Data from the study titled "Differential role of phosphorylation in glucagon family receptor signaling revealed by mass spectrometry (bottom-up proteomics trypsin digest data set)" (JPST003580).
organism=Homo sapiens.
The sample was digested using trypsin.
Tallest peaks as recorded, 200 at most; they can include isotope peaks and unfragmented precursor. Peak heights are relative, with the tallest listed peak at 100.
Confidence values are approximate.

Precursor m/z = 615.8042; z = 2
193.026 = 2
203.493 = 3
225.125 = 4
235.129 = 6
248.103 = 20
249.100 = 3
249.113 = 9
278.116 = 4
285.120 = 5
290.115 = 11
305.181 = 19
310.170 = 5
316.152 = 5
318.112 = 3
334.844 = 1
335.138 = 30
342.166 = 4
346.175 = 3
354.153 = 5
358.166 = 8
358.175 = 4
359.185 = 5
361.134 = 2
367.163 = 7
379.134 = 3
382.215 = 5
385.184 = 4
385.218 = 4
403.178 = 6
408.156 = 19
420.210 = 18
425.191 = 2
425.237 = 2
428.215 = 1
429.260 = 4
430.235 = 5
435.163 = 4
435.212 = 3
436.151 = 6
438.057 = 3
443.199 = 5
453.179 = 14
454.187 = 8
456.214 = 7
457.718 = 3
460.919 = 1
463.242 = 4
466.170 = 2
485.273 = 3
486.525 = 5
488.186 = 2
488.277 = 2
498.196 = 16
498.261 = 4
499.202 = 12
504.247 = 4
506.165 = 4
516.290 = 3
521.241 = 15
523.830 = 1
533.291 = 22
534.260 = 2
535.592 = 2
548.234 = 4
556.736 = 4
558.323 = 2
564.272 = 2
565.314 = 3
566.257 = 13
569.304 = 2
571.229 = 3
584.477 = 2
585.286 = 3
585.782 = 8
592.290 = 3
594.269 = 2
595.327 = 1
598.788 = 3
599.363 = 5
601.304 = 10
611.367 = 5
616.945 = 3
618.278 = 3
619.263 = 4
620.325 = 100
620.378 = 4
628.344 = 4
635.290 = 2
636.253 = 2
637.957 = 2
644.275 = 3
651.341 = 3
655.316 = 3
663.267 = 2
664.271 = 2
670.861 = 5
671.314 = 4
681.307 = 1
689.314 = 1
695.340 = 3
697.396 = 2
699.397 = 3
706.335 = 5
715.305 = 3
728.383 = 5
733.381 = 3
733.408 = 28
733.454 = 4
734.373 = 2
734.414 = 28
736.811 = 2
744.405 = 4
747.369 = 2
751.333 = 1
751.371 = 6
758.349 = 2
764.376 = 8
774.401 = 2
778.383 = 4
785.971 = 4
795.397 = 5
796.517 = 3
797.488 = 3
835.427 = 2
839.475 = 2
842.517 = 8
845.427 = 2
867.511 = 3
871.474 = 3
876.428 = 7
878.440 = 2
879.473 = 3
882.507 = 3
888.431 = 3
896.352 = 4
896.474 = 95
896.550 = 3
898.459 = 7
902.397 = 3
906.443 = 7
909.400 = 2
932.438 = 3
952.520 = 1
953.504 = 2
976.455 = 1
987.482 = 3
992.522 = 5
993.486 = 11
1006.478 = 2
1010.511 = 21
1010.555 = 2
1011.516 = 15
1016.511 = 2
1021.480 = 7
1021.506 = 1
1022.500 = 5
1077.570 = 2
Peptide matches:
1) YGGGTSPLHWR [80%]
Neutral mass: 1229.594 Da
Identified fragments: b3 278.116, b4 335.138, y3 498.261, y7 896.474, y8 953.504, y9-H2O 992.522, y9-NH3 993.486, y9 1010.511, y9 iso1 1011.516